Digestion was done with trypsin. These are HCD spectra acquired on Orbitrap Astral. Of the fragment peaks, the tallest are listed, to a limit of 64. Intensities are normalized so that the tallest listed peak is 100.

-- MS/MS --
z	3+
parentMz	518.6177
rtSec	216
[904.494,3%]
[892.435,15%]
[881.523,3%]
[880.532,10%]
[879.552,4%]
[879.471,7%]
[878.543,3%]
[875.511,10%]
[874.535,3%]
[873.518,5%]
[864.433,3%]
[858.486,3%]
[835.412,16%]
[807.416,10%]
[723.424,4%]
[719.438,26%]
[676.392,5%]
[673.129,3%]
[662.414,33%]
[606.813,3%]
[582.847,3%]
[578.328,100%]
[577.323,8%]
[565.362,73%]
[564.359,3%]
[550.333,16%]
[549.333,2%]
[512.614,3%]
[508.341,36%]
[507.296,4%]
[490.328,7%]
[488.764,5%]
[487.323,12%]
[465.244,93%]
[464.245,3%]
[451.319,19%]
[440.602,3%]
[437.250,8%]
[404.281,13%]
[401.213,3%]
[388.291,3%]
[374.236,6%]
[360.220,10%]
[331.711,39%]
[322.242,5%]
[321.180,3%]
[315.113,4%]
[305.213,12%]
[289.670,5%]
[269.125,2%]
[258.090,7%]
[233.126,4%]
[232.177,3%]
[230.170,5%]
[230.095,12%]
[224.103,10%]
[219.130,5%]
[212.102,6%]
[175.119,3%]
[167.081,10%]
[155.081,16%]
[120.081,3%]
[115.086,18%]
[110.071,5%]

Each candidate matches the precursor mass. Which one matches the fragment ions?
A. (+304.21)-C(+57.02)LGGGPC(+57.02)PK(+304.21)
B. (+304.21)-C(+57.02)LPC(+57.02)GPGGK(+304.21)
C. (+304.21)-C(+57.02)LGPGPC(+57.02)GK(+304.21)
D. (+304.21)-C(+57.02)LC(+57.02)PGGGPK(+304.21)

B, peptide (+304.21)-C(+57.02)LPC(+57.02)GPGGK(+304.21).

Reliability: high
Fragment matches:
* 155.08 = int GP
* 212.10 = int GPG
* 230.10 = int PC(+57.02)-CO
* 258.09 = int PC(+57.02)
* 269.13 = int GPGG
* 305.21 = tag ion
* 315.11 = int PC(+57.02)G
* 331.71 = y4^2
* 360.22 = y5^2
* 437.25 = a1
* 451.32 = y1
* 465.24 = b1
* 488.76 = y7^2
* 490.33 = y2-H2O
* 508.34 = y2
* 512.61 = prec-H2O^3
* 550.33 = a2
* 565.36 = y3
* 578.33 = b2
* 662.41 = y4
* 719.44 = y5
* 807.42 = a4
* 835.41 = b4
* 864.43 = a5
* 879.47 = y6
* 892.44 = b5